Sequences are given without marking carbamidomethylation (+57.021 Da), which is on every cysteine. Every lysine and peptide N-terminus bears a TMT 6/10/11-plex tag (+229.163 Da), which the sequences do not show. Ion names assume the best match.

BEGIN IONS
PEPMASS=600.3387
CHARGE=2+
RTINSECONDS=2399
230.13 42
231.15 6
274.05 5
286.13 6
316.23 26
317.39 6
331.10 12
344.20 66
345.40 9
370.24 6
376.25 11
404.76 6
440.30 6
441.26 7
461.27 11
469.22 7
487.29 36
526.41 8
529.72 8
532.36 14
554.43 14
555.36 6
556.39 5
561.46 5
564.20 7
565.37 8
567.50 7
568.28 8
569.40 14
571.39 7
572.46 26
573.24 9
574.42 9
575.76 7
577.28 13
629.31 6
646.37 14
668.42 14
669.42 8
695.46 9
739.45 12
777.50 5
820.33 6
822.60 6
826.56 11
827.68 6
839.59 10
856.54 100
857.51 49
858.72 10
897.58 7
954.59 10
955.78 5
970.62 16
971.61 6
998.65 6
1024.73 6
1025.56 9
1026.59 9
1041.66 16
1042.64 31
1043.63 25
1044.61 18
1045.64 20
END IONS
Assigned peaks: 286.13 (y3-17) | 316.23 (a1) | 344.20 (b1) | 441.26 (b2) | 461.27 (y5) | 526.41 (a3) | 532.36 (y6) | 554.43 (b3) | 555.36 (b3 13C) | 629.31 (y7-17) | 646.37 (y7) | 668.42 (b4) | 669.42 (b4 13C) | 739.45 (b5) | 826.56 (b6) | 827.68 (b6 13C) | 856.54 (y9) | 857.51 (y9 13C) | 897.58 (b7) | 954.59 (b8) | 955.78 (b8 13C) | 1025.56 (b9)
ID: NPLNASAGAR
Reliability: 99%
Calculated monoisotopic mass: 1198.6621 Da
Error: +0.6 ppm
Intensity explained: 46%
Bonds covered: 9 of 9
Precursor neutral mass: 1198.663 Da

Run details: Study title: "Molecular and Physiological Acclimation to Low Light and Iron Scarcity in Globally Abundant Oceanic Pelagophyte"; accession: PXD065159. This one is from Pelagomonas calceolata. The study examines how the marine pelagophyte Pelagomonas calceolata acclimates to combined iron and light limitation. Cultures grown at high or low light and iron replete, deplete, or iron-resupplied were sampled at day and night for TMT-labelled proteomics, pooled into five TMT 10-plex sets with internal reference channels and fractionated by high-pH chromatography. Sample details: strain: CCMP1756; material: cells; medium: Aquil synthetic seawater; mixed conditions: iron replete, deplete and resupply at high and low light, day and night, plus pooled reference; fraction: 10. The digestion used trypsin. Fragmentation: CID; instrument: LTQ Orbitrap Velos. The fragment scans are low resolution (about ±0.5 m/z).